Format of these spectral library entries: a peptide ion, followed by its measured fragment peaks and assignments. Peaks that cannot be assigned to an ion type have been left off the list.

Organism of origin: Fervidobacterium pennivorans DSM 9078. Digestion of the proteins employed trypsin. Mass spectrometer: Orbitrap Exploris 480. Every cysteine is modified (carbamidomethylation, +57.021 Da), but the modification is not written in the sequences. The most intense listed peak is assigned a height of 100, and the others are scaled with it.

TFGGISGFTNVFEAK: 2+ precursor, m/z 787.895
120.081 = 44 <imm F>
129.102 = 27 <y1-H2O>
147.113 = 12 <y1>
171.112 = 8 <internal GI>
201.124 = 13 <y2-NH3>
218.150 = 13 <y2>
221.128 = 100 <a2>
228.134 = 10 <internal GGI>
249.124 = 21 <b2>
262.120 = 9 <internal FGG>
315.167 = 10 <internal TNV>
329.183 = 8 <y3-H2O>
347.196 = 7 <y3>
363.166 = 24 <b4>
494.262 = 23 <y4>
707.367 = 8 <y6>
808.419 = 12 <y7>
955.483 = 9 <y8>
1012.518 = 30 <y9>
1099.541 = 62 <y10>
1326.676 = 17 <y13>
1327.679 = 20 <y13 iso1>
Probability: 85%
Runners-up: TFGGLSGFTNVFEAK, 15%